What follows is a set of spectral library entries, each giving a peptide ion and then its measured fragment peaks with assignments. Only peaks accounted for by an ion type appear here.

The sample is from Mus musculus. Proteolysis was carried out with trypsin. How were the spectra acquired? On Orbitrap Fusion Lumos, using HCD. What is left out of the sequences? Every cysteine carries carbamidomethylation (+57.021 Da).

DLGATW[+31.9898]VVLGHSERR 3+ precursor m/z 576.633
175.119;3 = y1,201.123;46 = a2,229.118;8 = b2,242.150;2 = internal LGA,286.140;7 = b3,331.220;3 = y2,371.191;1 = y6²⁺,427.734;1 = y7²⁺,448.182;1 = internal GATW[+31.9898],477.268;3 = y8²⁺,
526.803;4 = y9²⁺,570.964;1 = p-NH3³⁺,627.321;4 = y10-NH3²⁺,627.824;4 = y10-NH3²⁺ iso1,635.836;5 = y10²⁺,677.849;2 = y11-NH3²⁺,686.362;18 = y11²⁺,721.876;10 = y12²⁺,724.346;1 = y6-NH3,741.379;7 = y6,
741.883;9 = y13-NH3²⁺,750.386;100 = y13²⁺,837.430;1 = y7-NH3,936.499;1 = y8-NH3
Match probability: 90%

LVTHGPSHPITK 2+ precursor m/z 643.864
129.102;21 = y1-H2O,130.086;4 = y1-NH3,147.112;10 = y1,173.128;4 = internal VT-CO,183.149;7 = internal PI-CO,185.164;33 = a2,195.087;9 = internal HG,201.123;4 = internal VT,211.118;9 = internal TH-CO,211.144;7 = internal PI,
213.159;27 = b2,221.103;3 = internal TH-H2O,230.149;11 = y2-H2O,239.113;28 = internal TH,248.159;50 = y2,296.135;6 = internal THG,296.198;4 = b3-H2O,312.190;7 = internal PIT,314.207;5 = b3,361.243;5 = y3,
379.174;9 = internal HGPS,406.210;4 = b8-H2O²⁺,415.218;14 = b8²⁺,423.271;16 = a4,433.256;7 = b4-H2O,440.287;3 = y4-H2O,451.266;16 = b4,458.296;63 = y4,463.745;7 = b9²⁺,478.254;3 = y9-H2O²⁺,
480.292;4 = a5,487.265;52 = y9²⁺,490.272;4 = b5-H2O,508.286;16 = b5,520.282;15 = b10²⁺,528.783;7 = y10-H2O²⁺,537.789;60 = y10²⁺,561.803;10 = b11-H2O²⁺,570.813;5 = b11²⁺,587.322;12 = y11²⁺,
595.354;5 = y5,634.858;18 = p-H2O²⁺,635.358;23 = p-H2O²⁺ iso1,692.366;6 = b7,779.440;42 = y7,801.436;13 = a8,811.420;16 = b8-H2O,818.443;8 = y8-H2O,829.430;40 = b8,836.458;100 = y8,
973.515;26 = y9,1011.573;8 = a10,1039.564;21 = b10,1074.561;21 = y10
Match probability: 99%

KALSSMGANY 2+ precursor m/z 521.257
101.071;13 = internal GA-CO,104.052;9 = immonium M,129.066;14 = internal GA,136.075;100 = immonium Y,182.081;58 = y1,186.087;11 = internal AN,200.139;12 = b2,296.123;26 = y2,313.222;13 = b3,338.175;13 = b7²⁺,
618.327;16 = b6,675.350;50 = b7,718.389;15 = a8,746.383;51 = b8,843.408;19 = b9-NH3,860.430;43 = b9
Match probability: 99%